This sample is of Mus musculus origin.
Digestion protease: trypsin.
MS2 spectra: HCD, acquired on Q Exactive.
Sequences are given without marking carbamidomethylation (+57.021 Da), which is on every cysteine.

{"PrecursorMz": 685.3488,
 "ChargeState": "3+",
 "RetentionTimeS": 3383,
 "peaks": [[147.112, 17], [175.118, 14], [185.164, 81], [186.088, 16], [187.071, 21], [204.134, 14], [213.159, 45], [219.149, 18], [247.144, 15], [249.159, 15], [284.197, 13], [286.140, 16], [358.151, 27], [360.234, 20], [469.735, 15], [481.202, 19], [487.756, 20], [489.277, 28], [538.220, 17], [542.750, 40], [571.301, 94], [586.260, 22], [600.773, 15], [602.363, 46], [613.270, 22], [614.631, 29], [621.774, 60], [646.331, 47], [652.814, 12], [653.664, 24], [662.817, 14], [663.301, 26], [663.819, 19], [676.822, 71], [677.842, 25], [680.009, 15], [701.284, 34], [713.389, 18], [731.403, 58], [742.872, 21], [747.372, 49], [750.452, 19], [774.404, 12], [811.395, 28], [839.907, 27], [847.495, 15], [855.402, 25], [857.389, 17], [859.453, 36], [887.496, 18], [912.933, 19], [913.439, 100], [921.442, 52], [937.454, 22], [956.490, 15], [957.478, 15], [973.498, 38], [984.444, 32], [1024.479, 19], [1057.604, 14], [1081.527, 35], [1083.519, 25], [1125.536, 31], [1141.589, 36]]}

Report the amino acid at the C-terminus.
It is lysine (K).

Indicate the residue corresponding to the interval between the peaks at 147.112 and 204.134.
It works out to 57.022, which fits glycine (G) (residue mass 57.021).

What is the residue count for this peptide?
It has 18 residues.

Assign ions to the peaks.
ion	m/z
y1	147.11
y2	204.13
y3	360.23
y4	489.28
y5	602.36
y6	731.40
y7	859.45
y8	973.50
y10	1141.59
y10^2	571.30
y13^2	742.87
y14^2	811.40
y15^2	839.91
y16^2	921.44
y16^3	614.63
b2	213.16
b8	913.44
b10	1081.53
y6-H2O	713.39
y8-NH3	956.49
y16-NH3^2	912.93
a2	185.16
int. AN	186.09
int. YGH	358.15
int. HLDD	481.20

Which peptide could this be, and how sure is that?
IVYGHLDDPANQEIERGK (99%)